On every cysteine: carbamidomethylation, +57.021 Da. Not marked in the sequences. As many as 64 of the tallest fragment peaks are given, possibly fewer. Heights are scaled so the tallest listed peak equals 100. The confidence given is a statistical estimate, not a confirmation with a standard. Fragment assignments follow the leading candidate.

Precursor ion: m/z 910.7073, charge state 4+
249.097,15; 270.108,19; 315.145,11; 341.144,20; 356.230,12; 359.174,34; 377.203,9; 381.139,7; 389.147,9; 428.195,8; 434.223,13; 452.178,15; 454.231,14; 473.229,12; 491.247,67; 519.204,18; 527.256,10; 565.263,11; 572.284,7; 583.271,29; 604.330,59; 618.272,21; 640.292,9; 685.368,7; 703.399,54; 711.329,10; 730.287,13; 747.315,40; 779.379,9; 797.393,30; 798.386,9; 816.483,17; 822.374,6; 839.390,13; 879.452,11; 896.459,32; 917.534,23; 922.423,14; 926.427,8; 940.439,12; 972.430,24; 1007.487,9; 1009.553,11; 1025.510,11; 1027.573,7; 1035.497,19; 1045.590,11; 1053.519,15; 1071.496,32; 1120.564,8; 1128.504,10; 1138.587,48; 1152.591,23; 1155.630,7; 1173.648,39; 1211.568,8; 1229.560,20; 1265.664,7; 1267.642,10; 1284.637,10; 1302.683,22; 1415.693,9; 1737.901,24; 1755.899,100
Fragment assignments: 1755.899 -> y18, 491.247 -> y5, 604.330 -> y6, 703.399 -> y7, 747.315 -> b6, 1173.648 -> y12, 359.174 -> b3, 1071.496 -> b10, 583.271 -> internal PGDALE, 972.430 -> b9, 1737.901 -> y18-H2O, 917.534 -> y9, 1302.683 -> y13, 618.272 -> b5, 341.144 -> internal PGDA, 1229.560 -> b12, 270.108 -> internal PGD, 519.204 -> b4, 816.483 -> y8, 454.231 -> internal PGDAL, 434.223 -> y4, 730.287 -> b6-NH3, 356.230 -> internal LGGK, 473.229 -> y5-H2O, 315.145 -> internal WQ, 1045.590 -> y10, 1128.504 -> b11, 377.203 -> y3, 389.147 -> internal CVE, 1211.568 -> b12-H2O, 1155.630 -> y12-H2O, 1027.573 -> y10-H2O
ID: NMLCVEPGAVGTWQVLEPGDALEGAQTIVLGGKTE
Probability: 99%
Protein: Glucose-6-phosphate 1-epimerase (SMACR_04833, A0A8S8ZRA4); Measured neutral mass: 3638.800 Da; Residues whose order the peaks leave open: N1-L3, P7-A9, W13-E17, P18-L22, G24-A25, K33-E35

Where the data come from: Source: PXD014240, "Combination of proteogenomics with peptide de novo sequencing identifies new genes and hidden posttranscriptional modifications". Taxonomy: Sordaria macrospora. The sample: strain: R19027 (wild type); genotype: wild type; genome: PRJNA391581; material: mycelium; time: 7 days; medium: BMM liquid medium; method: trypsin digestion, pH 8. For digestion, trypsin was used.